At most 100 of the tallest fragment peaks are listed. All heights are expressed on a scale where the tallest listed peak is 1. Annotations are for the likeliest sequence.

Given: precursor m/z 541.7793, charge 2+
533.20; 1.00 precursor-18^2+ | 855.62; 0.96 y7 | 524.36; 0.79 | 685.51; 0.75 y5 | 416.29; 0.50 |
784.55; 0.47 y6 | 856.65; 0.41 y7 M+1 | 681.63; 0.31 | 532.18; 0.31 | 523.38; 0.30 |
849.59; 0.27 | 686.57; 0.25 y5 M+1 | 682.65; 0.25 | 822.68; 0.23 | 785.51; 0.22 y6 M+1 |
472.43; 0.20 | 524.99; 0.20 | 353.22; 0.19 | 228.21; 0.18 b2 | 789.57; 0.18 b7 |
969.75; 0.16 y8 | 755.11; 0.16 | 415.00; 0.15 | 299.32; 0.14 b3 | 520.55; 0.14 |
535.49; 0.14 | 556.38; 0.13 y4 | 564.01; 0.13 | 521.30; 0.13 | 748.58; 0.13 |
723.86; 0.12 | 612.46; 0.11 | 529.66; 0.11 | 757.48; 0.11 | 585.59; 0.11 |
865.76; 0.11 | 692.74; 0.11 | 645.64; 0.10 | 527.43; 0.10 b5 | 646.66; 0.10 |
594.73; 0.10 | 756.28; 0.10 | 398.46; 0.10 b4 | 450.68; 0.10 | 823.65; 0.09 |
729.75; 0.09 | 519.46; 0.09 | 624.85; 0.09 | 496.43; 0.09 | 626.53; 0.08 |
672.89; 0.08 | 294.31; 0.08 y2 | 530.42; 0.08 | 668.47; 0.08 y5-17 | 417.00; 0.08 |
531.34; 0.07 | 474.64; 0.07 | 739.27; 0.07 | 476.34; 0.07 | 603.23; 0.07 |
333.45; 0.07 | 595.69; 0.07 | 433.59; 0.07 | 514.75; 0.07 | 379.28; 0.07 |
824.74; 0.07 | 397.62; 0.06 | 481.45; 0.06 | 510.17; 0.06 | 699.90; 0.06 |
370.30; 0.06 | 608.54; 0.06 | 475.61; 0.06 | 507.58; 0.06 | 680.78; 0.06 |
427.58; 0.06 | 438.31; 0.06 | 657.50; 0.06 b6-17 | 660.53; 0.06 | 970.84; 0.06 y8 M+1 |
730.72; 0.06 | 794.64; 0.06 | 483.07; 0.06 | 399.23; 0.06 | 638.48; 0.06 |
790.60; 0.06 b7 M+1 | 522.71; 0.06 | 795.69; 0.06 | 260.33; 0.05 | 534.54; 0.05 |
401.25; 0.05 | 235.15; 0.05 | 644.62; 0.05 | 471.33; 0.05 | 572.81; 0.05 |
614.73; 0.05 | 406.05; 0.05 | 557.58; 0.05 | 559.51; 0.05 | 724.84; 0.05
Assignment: INAVEFDFK
Posterior probability: 0.99
Error: -0.3 ppm
Matched intensity: 37%
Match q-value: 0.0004
Measured neutral mass: 1081.544 Da

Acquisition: Source species: Selaginella moellendorffii. Recorded for this sample: run type: fraction series; material: green tissue; extract: native protein extract, size exclusion chromatography; fraction: SEC fraction 05. Cleaved with trypsin. Data were collected on Orbitrap Fusion Lumos. Low-resolution MS/MS; allow 0.5 m/z on fragment masses.